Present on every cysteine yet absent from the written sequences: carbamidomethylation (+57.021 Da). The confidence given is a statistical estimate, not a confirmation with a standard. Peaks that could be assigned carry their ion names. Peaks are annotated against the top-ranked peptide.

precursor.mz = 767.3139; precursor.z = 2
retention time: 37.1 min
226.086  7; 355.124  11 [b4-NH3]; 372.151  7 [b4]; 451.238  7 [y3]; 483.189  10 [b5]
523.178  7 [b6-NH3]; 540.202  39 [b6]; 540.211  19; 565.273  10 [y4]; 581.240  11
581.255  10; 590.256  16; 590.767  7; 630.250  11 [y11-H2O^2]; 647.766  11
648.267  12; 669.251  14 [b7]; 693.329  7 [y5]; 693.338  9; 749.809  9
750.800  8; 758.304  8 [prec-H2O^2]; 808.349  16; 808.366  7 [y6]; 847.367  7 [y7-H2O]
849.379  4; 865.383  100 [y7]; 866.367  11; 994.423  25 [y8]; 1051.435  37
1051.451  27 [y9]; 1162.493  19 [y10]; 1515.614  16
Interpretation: ANADE(-18.01)GEGDQNEFR (90%)
Elemental formula: C61H88N20O27
Calculated monoisotopic mass: 1532.6128 Da
Precursor mass error: +0.3 ppm
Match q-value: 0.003
Precursor neutral mass: 1532.613 Da
Order not fixed by the main ion series: A1-D4, E12-R14

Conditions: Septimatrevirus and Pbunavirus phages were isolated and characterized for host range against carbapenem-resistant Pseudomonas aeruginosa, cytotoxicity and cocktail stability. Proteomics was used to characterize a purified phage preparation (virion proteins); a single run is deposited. Proteolytic enzyme: trypsin. Run on timsTOF HT.